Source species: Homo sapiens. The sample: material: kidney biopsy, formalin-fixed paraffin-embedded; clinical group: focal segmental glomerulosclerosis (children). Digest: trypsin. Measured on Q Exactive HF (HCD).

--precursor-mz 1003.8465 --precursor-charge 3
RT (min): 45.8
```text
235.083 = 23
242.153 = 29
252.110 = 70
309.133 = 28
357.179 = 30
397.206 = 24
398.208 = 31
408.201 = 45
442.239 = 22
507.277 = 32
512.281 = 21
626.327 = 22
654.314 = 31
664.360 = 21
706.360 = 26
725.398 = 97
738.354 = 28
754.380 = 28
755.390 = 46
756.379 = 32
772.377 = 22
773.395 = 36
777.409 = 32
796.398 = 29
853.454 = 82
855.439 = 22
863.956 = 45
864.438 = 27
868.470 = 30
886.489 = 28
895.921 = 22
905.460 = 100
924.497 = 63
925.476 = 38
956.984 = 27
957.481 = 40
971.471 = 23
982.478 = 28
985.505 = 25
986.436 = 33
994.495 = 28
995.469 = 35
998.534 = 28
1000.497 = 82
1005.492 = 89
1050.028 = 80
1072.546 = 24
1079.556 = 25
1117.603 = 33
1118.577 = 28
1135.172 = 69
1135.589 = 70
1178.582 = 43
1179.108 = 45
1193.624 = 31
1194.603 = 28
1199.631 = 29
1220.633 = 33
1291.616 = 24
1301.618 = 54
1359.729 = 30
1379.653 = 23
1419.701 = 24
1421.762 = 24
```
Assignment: NHGVVM[+15.9949]PDANK[+14.0157]ENTLNQLVGAAFGAAGQR
Confidence: 0.20
Competing matches: NHGVVM[+15.9949]PDANKE[+14.0157]NTLNQLVGAAFGAAGQR [0.10]; NHGVVM[+15.9949]PD[+14.0157]ANKENTLNQLVGAAFGAAGQR [0.05]
The doubt is over which residue is modified.
Observed mass: 3008.518 Da
Identified fragments (best match): 706.360 is y7 | 777.409 is y8 | 905.460 is y10 | 1117.603 is y12 | 1359.729 is y14 | 1072.546 is y21^2 | 1178.582 is y23^2 | 252.110 is b2 | 309.133 is b3 | 408.201 is b4 | 507.277 is b5 | 654.314 is b6 | 235.083 is b2-NH3 | 994.495 is b18-H2O^2